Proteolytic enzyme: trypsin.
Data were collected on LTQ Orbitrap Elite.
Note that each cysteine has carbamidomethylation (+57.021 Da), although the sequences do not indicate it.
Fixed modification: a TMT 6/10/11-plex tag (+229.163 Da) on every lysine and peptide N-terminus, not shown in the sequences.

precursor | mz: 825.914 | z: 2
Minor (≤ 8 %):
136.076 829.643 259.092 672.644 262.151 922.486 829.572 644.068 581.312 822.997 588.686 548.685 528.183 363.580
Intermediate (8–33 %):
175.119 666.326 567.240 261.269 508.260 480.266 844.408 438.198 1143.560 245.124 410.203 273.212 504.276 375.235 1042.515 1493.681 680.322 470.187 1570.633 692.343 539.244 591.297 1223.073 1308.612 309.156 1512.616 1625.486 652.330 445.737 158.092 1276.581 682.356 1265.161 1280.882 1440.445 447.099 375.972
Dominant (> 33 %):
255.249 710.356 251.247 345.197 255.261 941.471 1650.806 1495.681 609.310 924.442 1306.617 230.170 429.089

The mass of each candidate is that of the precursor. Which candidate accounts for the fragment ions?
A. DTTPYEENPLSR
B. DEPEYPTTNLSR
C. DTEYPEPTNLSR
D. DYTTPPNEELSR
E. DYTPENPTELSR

DYTTPPNEELSR, choice D. Series b and y, matched ions: 7 for A, 6 for B, 6 for C, 14 for D and 11 for E.

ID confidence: near certain, 99%
Annotation: 136.076 is immonium Y, 158.092 is y1-NH3, 175.119 is y1, 230.170 is intact tag, 245.124 is y2-NH3, 259.092 is internal EE, 262.151 is y2, 309.156 is internal PPN, 345.197 is b1, 375.235 is y3, 410.203 is internal TPPN, 438.198 is internal PPNE, 470.187 is internal PNEE, 480.266 is a2, 504.276 is y4, 508.260 is b2, 567.240 is internal PPNEE, 581.312 is a3, 591.297 is b3-H2O, 609.310 is b3, 680.322 is internal PPNEEL, 682.356 is a4, 692.343 is b4-H2O, 710.356 is b4, 844.408 is y7, 924.442 is y8-NH3, 941.471 is y8, 1042.515 is y9, 1143.560 is y10, 1276.581 is b9, 1306.617 is y11, 1650.806 is precursor